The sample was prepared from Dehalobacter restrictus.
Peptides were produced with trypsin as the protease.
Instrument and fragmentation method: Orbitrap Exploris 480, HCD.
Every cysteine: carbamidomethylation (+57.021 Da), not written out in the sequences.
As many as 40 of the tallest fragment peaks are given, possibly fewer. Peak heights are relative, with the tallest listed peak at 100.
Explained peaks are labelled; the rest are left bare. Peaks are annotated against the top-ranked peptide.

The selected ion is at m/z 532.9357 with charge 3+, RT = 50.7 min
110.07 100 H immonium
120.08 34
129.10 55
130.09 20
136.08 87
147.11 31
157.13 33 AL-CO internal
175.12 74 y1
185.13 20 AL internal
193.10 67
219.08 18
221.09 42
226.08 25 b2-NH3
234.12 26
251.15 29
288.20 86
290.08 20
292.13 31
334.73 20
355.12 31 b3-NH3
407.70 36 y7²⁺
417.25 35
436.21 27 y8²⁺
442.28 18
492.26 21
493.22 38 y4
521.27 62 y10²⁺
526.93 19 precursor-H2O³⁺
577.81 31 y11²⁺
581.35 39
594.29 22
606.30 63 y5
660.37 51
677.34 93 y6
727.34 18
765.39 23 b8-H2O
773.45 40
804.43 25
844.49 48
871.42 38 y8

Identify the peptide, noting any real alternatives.
QNEALGLGHAISCAR
Probability: 99%

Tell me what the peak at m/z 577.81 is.
The identity of the m/z 577.81 peak is y11²⁺: the last 11 residues (LGLGHAISCAR), charge 2+.

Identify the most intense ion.
That peak, m/z 110.07, is H immonium: the immonium ion of histidine.